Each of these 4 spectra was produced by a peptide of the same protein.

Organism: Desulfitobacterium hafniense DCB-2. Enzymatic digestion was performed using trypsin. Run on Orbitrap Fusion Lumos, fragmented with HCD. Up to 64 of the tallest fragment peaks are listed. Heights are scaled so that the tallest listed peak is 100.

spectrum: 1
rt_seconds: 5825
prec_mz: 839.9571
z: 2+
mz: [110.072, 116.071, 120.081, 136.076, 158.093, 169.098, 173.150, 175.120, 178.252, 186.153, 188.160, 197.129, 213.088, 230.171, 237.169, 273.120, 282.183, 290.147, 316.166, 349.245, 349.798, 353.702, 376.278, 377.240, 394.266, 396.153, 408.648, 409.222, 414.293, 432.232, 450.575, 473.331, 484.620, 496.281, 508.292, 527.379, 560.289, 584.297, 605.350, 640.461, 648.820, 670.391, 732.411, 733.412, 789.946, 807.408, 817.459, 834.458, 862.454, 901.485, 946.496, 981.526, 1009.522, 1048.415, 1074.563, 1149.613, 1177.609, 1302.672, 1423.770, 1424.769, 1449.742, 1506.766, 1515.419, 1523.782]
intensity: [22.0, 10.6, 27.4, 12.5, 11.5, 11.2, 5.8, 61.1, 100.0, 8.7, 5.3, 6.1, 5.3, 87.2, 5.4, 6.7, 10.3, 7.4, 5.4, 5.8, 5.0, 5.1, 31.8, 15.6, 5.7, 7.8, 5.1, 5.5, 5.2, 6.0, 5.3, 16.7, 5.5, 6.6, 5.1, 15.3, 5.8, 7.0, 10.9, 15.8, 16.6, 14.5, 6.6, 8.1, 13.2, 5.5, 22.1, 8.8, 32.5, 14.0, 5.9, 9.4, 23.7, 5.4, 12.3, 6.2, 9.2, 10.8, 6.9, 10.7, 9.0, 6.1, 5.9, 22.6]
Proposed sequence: (+229.16)-FK(+100.02)QEFPAIVDR (prob. 90%)
Peak labels: 175.120 (y1), 290.147 (y2), 670.391 (y6), 817.459 (y7), 946.496 (y8), 1074.563 (y9), 1302.672 (y10), 377.240 (b1), 605.350 (b2), 733.412 (b3), 862.454 (b4), 1009.522 (b5), 1177.609 (b7), 158.093 (y1-17), 273.120 (y2-17), 349.245 (a1), 834.458 (a4), 981.526 (a5), 1149.613 (a7), 282.183 (PAI internal), 316.166 (FPA internal), 496.281 (PAIVD internal), 120.081 (imm(F)), 230.171 (cleaved tag)

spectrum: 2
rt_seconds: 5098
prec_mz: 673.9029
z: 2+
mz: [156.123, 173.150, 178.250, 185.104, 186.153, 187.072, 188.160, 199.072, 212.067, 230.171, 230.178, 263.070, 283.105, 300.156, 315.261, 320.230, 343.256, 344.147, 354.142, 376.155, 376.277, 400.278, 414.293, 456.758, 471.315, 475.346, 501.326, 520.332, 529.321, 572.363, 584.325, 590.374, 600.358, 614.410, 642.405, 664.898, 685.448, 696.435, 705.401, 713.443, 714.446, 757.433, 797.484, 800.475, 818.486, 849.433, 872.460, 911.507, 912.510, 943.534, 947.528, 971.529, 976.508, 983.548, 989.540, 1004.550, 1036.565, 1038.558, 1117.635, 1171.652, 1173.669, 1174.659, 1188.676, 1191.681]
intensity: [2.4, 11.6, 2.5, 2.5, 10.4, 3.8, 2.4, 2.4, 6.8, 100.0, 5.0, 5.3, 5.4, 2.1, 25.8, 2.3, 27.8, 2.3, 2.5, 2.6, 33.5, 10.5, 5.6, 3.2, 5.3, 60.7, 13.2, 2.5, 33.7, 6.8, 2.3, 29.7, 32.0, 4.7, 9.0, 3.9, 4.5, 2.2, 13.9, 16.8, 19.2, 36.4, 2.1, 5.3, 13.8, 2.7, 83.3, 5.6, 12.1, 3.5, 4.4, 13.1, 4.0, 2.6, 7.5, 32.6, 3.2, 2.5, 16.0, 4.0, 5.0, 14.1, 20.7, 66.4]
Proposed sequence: (+229.16)-LGELDDVK(+229.16) (prob. 99%)
Peak labels: 376.277 (y1), 475.346 (y2), 590.374 (y3), 705.401 (y4), 818.486 (y5), 947.528 (y6), 1004.550 (y7), 343.256 (b1), 400.278 (b2), 529.321 (b3), 642.405 (b4), 757.433 (b5), 872.460 (b6), 971.529 (b7), 572.363 (y3-18), 800.475 (y5-18), 315.261 (a1), 501.326 (a3), 614.410 (a4), 943.534 (a7), 664.898 (precursor-18^2), 187.072 (GE internal), 300.156 (GEL internal), 344.147 (LDD internal), 230.171 (cleaved tag)

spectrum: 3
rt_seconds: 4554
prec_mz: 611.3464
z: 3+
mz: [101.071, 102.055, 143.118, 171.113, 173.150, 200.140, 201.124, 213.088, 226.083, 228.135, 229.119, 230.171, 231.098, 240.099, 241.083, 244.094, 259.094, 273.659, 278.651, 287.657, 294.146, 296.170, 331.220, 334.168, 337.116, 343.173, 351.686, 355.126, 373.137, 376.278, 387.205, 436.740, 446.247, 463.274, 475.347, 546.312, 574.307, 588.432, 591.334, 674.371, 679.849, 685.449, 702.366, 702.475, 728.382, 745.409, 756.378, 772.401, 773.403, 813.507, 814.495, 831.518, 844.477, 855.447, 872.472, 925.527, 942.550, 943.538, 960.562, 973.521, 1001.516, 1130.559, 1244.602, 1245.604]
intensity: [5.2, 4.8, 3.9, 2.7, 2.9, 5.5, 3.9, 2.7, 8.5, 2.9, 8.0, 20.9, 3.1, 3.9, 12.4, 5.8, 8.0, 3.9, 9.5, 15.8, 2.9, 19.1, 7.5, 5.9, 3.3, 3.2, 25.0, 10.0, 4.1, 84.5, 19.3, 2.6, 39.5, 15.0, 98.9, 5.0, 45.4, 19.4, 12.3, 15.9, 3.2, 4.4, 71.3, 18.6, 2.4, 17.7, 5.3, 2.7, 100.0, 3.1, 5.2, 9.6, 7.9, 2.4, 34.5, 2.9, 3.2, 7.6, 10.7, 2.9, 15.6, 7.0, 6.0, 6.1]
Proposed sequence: (+229.16)-TDQQAVEENLVK(+229.16) (prob. 99%)
Peak labels: 376.278 (y1), 475.347 (y2), 588.432 (y3), 702.475 (y4), 831.518 (y5), 960.562 (y6), 331.220 (b1), 446.247 (b2), 574.307 (b3), 702.366 (b4), 773.403 (b5), 872.472 (b6), 1001.516 (b7), 1130.559 (b8), 1244.602 (b9), 685.449 (y4-17), 813.507 (y5-18), 814.495 (y5-17), 942.550 (y6-18), 943.538 (y6-17), 756.378 (b5-17), 855.447 (b6-17), 546.312 (a3), 674.371 (a4), 745.409 (a5), 844.477 (a6), 973.521 (a7), 143.118 (AV-28 internal), 171.113 (AV internal), 200.140 (NL-28 internal), 201.124 (VE-28 internal), 228.135 (NL internal), 229.119 (VE internal), 231.098 (EE-28 internal), 241.083 (EE-18 internal), 244.094 (DQ internal), 259.094 (EE internal), 355.126 (EEN-18 internal), 373.137 (EEN internal), 101.071 (imm(Q)), 102.055 (imm(E)), 230.171 (cleaved tag), 1245.604 (b9 iso1)

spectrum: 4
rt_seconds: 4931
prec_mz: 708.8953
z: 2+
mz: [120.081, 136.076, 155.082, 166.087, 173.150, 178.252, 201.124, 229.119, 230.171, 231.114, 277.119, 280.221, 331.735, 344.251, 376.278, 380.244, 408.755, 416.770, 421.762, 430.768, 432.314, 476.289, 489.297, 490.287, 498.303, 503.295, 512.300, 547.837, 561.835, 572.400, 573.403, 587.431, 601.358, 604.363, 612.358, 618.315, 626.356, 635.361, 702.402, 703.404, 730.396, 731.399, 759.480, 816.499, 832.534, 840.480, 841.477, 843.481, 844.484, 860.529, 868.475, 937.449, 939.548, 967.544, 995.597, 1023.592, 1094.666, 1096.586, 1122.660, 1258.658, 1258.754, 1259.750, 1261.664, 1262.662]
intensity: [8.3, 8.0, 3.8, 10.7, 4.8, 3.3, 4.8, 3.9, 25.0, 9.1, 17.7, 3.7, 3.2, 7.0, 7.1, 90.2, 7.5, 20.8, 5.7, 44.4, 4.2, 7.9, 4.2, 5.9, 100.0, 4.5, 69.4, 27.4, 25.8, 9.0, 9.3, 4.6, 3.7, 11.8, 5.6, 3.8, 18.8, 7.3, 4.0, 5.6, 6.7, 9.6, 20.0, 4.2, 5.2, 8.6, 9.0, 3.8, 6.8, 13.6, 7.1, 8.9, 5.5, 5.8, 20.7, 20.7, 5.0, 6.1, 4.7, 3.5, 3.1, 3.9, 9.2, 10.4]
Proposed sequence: (+229.16)-K(+229.16)GDTYVEF (prob. 98%)
Peak labels: 166.087 (y1), 587.431 (b1), 759.480 (b3), 860.529 (b4), 430.768 (b4^2), 1023.592 (b5), 512.300 (b5^2), 1122.660 (b6), 561.835 (b6^2), 626.356 (b7^2), 277.119 (y2-18), 421.762 (b4-18^2), 503.295 (b5-18^2), 832.534 (a4), 995.597 (a5), 1094.666 (a6), 120.081 (imm(F)), 136.076 (imm(Y)), 230.171 (cleaved tag)

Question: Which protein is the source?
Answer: CO-methylating acetyl-CoA synthase (Dhaf_2797, B8FXA2).

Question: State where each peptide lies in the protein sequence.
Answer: LGELDDVK (252-259), KGDTYVEF (332-339), FKQEFPAIVDR (449-459), TDQQAVEENLVK (466-477).

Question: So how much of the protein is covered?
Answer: Coverage by residue: 39 of 726 (5%).